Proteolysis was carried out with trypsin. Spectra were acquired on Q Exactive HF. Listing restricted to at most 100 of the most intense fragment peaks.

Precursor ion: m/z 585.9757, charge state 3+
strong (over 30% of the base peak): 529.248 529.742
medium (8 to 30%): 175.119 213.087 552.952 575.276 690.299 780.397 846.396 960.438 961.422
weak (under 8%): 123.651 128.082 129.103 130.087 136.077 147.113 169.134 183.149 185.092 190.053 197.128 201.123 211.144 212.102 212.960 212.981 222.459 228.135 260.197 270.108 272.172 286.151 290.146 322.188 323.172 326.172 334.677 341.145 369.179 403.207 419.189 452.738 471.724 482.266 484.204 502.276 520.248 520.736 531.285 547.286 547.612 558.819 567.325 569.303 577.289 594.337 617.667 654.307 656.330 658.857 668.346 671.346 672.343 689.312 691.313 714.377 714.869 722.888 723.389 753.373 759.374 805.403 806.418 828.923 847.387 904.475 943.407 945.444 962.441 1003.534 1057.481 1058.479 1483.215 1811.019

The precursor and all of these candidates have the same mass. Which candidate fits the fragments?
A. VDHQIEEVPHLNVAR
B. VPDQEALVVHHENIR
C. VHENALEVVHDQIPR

B, peptide VPDQEALVVHHENIR.

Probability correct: 99%
Fragment matches:
* 175.119 = y1
* 531.285 = y4
* 668.346 = y5
* 334.677 = y5(2+)
* 805.403 = y6
* 403.207 = y6(2+)
* 904.475 = y7
* 452.738 = y7(2+)
* 1003.534 = y8
* 502.276 = y8(2+)
* 558.819 = y9(2+)
* 594.337 = y10(2+)
* 658.857 = y11(2+)
* 722.888 = y12(2+)
* 780.397 = y13(2+)
* 828.923 = y14(2+)
* 552.952 = y14(3+)
* 197.128 = b2
* 753.373 = b7
* 714.377 = y12-NH3(2+)
* 169.134 = a2
* 723.389 = y12(2+) isotope